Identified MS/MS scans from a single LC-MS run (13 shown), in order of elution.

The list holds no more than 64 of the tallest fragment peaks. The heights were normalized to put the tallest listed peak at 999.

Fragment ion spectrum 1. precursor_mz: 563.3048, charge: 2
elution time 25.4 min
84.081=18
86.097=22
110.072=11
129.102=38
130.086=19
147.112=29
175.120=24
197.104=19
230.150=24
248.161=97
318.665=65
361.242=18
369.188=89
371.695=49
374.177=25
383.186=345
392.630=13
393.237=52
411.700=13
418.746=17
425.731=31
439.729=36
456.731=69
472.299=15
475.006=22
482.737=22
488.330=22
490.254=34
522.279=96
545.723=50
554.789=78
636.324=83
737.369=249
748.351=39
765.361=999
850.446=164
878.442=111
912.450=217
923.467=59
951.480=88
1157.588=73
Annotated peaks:
765.361,b6
383.186,b6++
737.369,a6
878.442,b7
248.161,y2
522.279,b4
951.480,y8-H2O
636.324,b5
554.789,precursor-NH3++
318.665,b5++
393.237,b3
129.102,y1-H2O
439.729,b7++
490.254,b8++
147.112,y1
374.177,b6-H2O++
230.150,y2-H2O
86.097,Imm-L/I
130.086,y1-NH3
84.081,Imm-K-NH3
361.242,y3
110.072,Imm-H
Putative peptide: RVHENEITK [99%]
Peptide ends: one end was not made by the enzyme

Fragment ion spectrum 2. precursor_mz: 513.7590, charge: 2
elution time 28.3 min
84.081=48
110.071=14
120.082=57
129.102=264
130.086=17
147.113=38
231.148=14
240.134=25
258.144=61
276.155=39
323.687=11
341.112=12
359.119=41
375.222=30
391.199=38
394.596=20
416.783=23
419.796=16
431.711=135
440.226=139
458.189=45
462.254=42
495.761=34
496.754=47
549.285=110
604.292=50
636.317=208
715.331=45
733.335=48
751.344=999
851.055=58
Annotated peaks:
751.344,y7
129.102,y1-H2O
636.317,y6
440.226,y8++
431.711,y8-NH3++
549.285,y5
258.144,y2-H2O
120.082,Imm-F
733.335,y7-H2O
84.081,Imm-K-NH3
462.254,y4
276.155,y2
147.113,y1
391.199,b3
375.222,y3
130.086,y1-NH3
Putative peptide: FKDSSSVEK [99%]
Peptide ends: one end was not made by the enzyme

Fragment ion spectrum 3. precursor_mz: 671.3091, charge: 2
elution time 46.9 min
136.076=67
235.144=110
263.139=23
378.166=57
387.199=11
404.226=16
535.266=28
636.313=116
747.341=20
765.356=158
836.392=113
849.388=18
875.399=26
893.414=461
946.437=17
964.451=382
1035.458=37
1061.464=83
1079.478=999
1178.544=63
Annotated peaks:
1079.478,y10
893.414,y8
964.451,y9
765.356,y6
636.313,y5
836.392,y7
235.144,a2
1061.464,y10-H2O
136.076,Imm-Y
1178.544,y11
378.166,b3
535.266,y4
875.399,y8-H2O
263.139,b2
747.341,y6-H2O
946.437,y9-H2O
404.226,y3
387.199,y3-NH3
Putative peptide: YVDAGAETMTQR [99%]
Peptide ends: one end was not made by the enzyme

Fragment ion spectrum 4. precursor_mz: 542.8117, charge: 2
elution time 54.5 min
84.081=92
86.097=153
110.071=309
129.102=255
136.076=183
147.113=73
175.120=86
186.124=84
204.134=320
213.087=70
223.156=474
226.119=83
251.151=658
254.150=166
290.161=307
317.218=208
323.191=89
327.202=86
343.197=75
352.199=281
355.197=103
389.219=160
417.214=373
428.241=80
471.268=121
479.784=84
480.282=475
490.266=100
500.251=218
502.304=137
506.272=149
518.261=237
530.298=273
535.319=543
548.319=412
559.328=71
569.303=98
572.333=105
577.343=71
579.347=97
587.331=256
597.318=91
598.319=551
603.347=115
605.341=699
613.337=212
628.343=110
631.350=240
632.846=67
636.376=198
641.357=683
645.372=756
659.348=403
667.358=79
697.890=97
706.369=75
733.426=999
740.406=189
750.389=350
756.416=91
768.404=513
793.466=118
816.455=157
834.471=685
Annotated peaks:
733.426,y7
605.341,b6
834.471,y8
251.151,b2
768.404,b7
480.282,y4
223.156,a2
417.214,PGVY internal
750.389,b7-H2O
204.134,y2
110.071,Imm-H
352.199,b3
530.298,PGVYI internal
587.331,b6-H2O
129.102,y1-H2O
317.218,y3
636.376,y6
740.406,a7
136.076,Imm-Y
254.150,PGV internal
816.455,y8-H2O
86.097,Imm-L/I
506.272,b5
355.197,TPGV internal
579.347,y5
84.081,Imm-K-NH3
186.124,y2-H2O
147.113,y1
577.343,a6
Putative peptide: HLTPGVYIGK [99%]
Peptide ends: one end was not made by the enzyme

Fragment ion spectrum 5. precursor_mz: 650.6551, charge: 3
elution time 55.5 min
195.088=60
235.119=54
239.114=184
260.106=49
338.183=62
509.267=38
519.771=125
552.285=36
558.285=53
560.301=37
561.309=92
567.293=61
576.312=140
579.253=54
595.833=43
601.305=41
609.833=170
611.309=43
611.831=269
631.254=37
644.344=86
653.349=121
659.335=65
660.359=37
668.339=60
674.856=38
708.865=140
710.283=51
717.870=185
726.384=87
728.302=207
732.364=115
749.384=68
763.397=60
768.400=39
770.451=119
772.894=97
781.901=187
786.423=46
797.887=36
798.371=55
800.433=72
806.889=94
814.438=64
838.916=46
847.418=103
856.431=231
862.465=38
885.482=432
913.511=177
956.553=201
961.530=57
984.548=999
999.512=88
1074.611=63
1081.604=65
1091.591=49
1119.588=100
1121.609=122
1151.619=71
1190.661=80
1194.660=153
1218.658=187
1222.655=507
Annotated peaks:
1222.655,b11
611.831,b11++
856.431,y15++
728.302,y6
239.114,b2
1194.660,a11
576.312,b10++
519.771,b9++
847.418,y15-H2O++
806.889,y14++
1151.619,b10
749.384,y13++
338.183,b3
763.397,b14-H2O++
798.371,y14-NH3++
579.253,PHSEQ internal
260.106,y2-H2O
631.254,y5
660.359,b12++
797.887,y14-H2O++
Putative peptide: THVDSLRTQLAPHSEQM [90%]
Peptide ends: one end was not made by the enzyme

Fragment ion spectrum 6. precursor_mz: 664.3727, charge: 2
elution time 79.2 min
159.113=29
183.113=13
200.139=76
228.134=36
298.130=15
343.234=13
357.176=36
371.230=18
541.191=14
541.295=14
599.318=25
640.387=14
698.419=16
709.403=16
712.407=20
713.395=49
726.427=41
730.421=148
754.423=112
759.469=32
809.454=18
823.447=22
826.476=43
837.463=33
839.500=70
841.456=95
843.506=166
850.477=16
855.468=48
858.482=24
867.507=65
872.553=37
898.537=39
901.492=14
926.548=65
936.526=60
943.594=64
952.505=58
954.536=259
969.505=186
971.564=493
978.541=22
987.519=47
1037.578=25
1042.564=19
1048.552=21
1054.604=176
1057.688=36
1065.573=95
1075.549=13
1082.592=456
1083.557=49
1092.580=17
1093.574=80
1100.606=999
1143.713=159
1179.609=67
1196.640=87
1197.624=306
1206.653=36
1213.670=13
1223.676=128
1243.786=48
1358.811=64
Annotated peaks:
1100.606,y9
971.564,y8
1082.592,b9
954.536,b8
1054.604,a9
843.506,y7
730.421,y6
754.423,b6
1065.573,b9-NH3
1196.640,b10
200.139,a2
1179.609,b10-NH3
867.507,b7
926.548,a8
936.526,b8-H2O
713.395,y6-NH3
826.476,y7-NH3
726.427,a6
228.134,b2
357.176,b3
712.407,y6-H2O
850.477,b7-NH3
Putative peptide: NLEQLRLSQNL [99%]
Peptide ends: one end was not made by the enzyme

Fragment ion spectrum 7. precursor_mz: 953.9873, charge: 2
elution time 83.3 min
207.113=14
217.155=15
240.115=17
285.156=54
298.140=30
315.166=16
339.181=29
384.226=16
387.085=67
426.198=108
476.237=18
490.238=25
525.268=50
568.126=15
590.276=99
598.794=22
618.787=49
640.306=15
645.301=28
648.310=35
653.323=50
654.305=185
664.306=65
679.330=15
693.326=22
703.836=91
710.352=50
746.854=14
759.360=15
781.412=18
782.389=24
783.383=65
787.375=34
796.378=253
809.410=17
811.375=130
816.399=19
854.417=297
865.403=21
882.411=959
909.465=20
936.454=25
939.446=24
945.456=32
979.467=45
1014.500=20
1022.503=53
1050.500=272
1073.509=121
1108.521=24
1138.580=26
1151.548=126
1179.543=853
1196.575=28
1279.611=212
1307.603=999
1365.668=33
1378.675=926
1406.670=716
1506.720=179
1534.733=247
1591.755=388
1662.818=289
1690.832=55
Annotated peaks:
1307.603,b12
882.411,b8
1378.675,a13
1179.543,b11
1406.670,b13
1591.755,b15
854.417,a8
1662.818,a16
1050.500,b10
796.378,b15++
1534.733,b14
1279.611,a12
654.305,b12++
811.375,b7
1151.548,a11
426.198,PAEQ internal
590.276,b11++
703.836,b13++
783.383,a7
664.306,b6
1690.832,b16
285.156,VQG internal
1022.503,a10
525.268,PAEQV internal
653.323,PAEQVQ internal
979.467,b9
787.375,b15-H2O++
298.140,PAE internal
645.301,b12-H2O++
490.238,b9++
909.465,y17-H2O++
384.226,VQGV internal
759.360,b14-NH3++
217.155,y2
207.113,a2
Putative peptide: AYGTDRFAPAEQVQGVVV [99%]
Peptide ends: one end was not made by the enzyme

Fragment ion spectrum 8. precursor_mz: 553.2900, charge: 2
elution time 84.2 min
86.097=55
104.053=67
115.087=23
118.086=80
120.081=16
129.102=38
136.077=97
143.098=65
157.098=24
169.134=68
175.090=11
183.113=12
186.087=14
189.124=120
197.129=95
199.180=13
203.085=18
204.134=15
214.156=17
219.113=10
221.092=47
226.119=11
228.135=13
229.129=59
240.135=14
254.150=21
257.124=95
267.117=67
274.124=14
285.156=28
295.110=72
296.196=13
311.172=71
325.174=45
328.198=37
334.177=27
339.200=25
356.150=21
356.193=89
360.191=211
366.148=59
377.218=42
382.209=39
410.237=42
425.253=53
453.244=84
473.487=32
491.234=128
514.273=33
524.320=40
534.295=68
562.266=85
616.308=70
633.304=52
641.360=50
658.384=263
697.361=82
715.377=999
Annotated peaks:
715.377,b8
360.191,PVY internal
491.234,PVYM internal
189.124,y2
136.077,Imm-Y
197.129,PV internal
257.124,GAGA internal
356.193,b5
562.266,PVYMA internal
453.244,b6
697.361,b8-H2O
118.086,y1
295.110,YM internal
169.134,PV-CO internal
104.053,Imm-M
267.117,YM-CO internal
366.148,YMA internal
425.253,a6
633.304,PVYMAA internal
129.102,a2
328.198,a5
285.156,b4
157.098,b2
203.085,MA internal
274.124,MAA internal
186.087,GAG internal
228.135,b3
175.090,MA-CO internal
226.119,GAP internal
Putative peptide: VGAGAPVYMAAV [99%]
Peptide ends: one end was not made by the enzyme

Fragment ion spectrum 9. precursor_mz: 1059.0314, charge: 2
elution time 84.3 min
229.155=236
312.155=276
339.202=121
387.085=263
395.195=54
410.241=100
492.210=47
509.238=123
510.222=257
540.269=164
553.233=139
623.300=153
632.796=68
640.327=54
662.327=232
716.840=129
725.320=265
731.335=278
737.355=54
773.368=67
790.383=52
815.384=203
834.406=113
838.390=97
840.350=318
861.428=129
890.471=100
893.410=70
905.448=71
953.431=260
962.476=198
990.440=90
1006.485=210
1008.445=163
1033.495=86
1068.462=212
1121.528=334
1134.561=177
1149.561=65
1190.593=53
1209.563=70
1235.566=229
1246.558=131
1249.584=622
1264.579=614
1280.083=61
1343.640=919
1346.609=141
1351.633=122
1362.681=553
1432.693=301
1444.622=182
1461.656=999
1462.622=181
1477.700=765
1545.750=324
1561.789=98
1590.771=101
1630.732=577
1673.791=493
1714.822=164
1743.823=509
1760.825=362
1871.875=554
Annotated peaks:
1461.656,b14-H2O
1477.700,y14
1630.732,b16-NH3
1871.875,b18-NH3
1362.681,y13
1743.823,b17-NH3
1760.825,b17
731.335,b14-H2O++
510.222,b5-NH3
229.155,y2
815.384,b16-H2O++
1462.622,b14-NH3
623.300,b6-NH3
1346.609,b13-H2O
509.238,b5-H2O
1590.771,y15
890.471,y8
838.390,b8-H2O
1209.563,b12-H2O
737.355,b7-H2O
640.327,b6
395.195,b4-NH3
1190.593,y11
Putative peptide: QSPVDIDTATAQHDPALQPL [90%]
Peptide ends: one end was not made by the enzyme

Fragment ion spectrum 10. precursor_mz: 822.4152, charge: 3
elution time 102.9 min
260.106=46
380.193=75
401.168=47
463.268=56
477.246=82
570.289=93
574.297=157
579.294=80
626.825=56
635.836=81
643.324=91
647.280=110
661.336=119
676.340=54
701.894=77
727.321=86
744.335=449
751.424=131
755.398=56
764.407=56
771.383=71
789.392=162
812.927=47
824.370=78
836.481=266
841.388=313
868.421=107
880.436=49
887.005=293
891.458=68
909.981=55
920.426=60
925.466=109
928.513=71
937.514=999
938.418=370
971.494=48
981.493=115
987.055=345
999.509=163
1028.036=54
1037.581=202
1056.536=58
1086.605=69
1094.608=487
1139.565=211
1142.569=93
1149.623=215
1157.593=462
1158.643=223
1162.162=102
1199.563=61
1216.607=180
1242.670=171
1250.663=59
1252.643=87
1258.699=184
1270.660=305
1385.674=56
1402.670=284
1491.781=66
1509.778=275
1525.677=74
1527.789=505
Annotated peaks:
1527.789,b14
1157.593,b10
744.335,y7
841.388,y8
1270.660,b11
1509.778,b14-H2O
1139.565,b10-H2O
1242.670,a11
999.509,b8
574.297,PPPPGQ internal
981.493,b8-H2O
647.280,y6
868.421,b7-H2O
570.289,b10-H2O++
1252.643,b11-H2O
727.321,y7-NH3
477.246,PPPGQ internal
635.836,b11++
579.294,b10++
824.370,y8-NH3
380.193,PPGQ internal
920.426,y9-H2O
626.825,b11-H2O++
764.407,b14++
755.398,b14-H2O++
909.981,b17++
812.927,b15++
260.106,y2-H2O
Putative peptide: EHKGTWFLTGILGSPPPPGQSQM [90%]
Peptide ends: one end was not made by the enzyme

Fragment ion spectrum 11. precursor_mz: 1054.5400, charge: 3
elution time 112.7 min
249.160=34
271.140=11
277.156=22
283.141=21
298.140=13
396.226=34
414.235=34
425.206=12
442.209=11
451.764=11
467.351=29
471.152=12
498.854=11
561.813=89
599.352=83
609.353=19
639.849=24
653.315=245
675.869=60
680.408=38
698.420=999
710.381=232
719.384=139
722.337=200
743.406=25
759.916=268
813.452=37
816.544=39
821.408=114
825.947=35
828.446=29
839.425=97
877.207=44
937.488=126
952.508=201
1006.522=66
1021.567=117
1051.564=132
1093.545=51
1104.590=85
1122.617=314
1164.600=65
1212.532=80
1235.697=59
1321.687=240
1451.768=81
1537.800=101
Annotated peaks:
698.420,b8
1122.617,b12
759.916,b16-H2O++
653.315,PPETID internal
710.381,b15-H2O++
719.384,b15++
1021.567,b11
561.813,b12++
599.352,b7
675.869,b14++
1235.697,b13
680.408,b8-H2O
396.226,b5-H2O
249.160,YL-CO internal
414.235,b5
277.156,YL internal
609.353,b13-H2O++
425.206,PPET internal
271.140,VGN internal
Putative peptide: AALSAGKVPPETIDSVIVGNVMQSSSDAAYLA [90%]
Peptide ends: one end was not made by the enzyme

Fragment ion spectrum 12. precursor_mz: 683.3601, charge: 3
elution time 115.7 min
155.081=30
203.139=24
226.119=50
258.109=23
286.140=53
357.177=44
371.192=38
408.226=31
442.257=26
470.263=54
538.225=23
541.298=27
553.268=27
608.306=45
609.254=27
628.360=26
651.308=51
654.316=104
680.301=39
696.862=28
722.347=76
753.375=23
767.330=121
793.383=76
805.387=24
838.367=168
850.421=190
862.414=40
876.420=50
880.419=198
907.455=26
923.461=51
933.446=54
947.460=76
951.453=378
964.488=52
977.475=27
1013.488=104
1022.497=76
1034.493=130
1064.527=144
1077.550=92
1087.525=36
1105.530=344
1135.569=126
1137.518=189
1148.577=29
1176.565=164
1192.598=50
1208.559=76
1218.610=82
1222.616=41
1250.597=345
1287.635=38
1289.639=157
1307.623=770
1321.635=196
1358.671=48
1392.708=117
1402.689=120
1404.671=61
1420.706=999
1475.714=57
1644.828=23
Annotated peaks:
1420.706,b15
1307.623,b14
1402.689,b15-H2O
1392.708,a15
654.316,b14++
470.263,b5
286.140,b3
964.488,b11
226.119,PGA internal
1192.598,b13
357.177,b4
371.192,ADAL internal
541.298,b6
628.360,y7
203.139,y2
258.109,ADA internal
Putative peptide: VADALASAAGHLDDLPGALSAL [90%]
Peptide ends: one end was not made by the enzyme

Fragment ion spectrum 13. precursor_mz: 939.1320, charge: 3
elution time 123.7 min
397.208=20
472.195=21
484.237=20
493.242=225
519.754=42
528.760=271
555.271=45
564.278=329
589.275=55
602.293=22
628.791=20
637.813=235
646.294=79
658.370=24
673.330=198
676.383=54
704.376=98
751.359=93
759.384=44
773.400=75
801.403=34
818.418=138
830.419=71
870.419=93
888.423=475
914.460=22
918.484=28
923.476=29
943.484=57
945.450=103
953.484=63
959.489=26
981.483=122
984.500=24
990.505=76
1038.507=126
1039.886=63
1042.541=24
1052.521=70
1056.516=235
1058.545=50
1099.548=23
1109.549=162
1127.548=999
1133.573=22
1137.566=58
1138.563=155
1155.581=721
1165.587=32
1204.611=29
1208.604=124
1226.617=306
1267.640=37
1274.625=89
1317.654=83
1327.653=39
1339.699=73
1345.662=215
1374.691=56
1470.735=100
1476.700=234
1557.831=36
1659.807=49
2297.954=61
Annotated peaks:
1127.548,b12
1155.581,y11
888.423,b9
564.278,b12++
1226.617,y12
528.760,b11++
1056.516,b11
637.813,b13++
1476.700,b15
493.242,b10++
1345.662,b14
673.330,b14++
1109.549,b12-H2O
1138.563,y11-NH3
1038.507,b11-H2O
1208.604,y12-H2O
945.450,y9
1470.735,y14
870.419,b9-H2O
1274.625,b13
1317.654,a14
646.294,y6
773.400,b8
1339.699,y13
830.419,y8
1137.566,y11-H2O
589.275,y5
1058.545,y10
555.271,b12-H2O++
759.384,y7
519.754,b11-H2O++
1327.653,b14-H2O
984.500,b20-H2O++
658.370,b7
472.195,GHNY internal
484.237,b10-H2O++
397.208,APLD internal
Putative peptide: HPPLAAADDPAAFAMLAPLDALGHNYGV [99%]
Peptide ends: one end was not made by the enzyme

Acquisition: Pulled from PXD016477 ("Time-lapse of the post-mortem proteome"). Organism of origin: Mus musculus. Sample details: strain: CBB6F1; material: mandible (dentary); genotype: wild type; treatment: post-mortem at 21 °C; time: 24 h post-mortem. Protease: trypsin. Data were collected on Q Exactive.